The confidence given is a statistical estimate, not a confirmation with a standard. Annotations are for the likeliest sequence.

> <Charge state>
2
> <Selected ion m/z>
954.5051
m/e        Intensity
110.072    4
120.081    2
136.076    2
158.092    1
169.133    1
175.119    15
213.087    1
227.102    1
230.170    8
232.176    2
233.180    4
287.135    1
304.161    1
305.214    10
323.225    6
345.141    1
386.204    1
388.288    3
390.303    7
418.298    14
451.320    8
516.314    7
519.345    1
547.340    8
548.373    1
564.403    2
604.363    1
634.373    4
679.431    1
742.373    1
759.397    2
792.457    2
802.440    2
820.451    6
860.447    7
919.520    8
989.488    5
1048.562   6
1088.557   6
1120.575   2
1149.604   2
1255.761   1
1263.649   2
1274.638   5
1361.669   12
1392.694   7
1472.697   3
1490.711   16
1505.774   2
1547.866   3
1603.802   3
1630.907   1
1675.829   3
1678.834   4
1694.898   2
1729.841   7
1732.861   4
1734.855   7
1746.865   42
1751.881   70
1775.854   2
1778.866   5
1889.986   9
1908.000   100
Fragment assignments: y1 (175.119), y2 (304.161), y4 (516.314), y6 (759.397), y7 (860.447), y8 (989.488), y9 (1088.557), y10 (1274.638), y11 (1361.669), y12 (1490.711), b1 (418.298), b2 (547.340), b3 (634.373), b4 (820.451), b5 (919.520), b6 (1048.562), b7 (1149.604), b8 (1263.649), b9 (1392.694), b10 (1505.774), y1-NH3 (158.092), y2-NH3 (287.135), y3-NH3 (386.204), y6-NH3 (742.373), y12-H2O (1472.697), b4-H2O (802.440), a1 (390.303), a2 (519.345), a4 (792.457), precursor (1908.000), internal ETN (345.141), tag ion (305.214)
Peptide matches:
  (tmtpro)-IESWVETNELVER 99%
PTMs: a TMTpro tag on the N-terminus | Explained intensity: 56% | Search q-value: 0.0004 | Protein's organism: Python bivittatus | Order not fixed by the main ion series: none

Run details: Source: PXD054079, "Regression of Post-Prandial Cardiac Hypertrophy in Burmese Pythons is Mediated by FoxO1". The analysed material came from Python bivittatus. Conditions of this sample: material: heart ventricle tissue; mixed: pooled feeding timepoints (TMT multiplex). Protease used: trypsin. For these measurements the instrument was Q Exactive HF-X. Processing: isotope clusters collapsed and converted to charge 1; other peaks left as measured.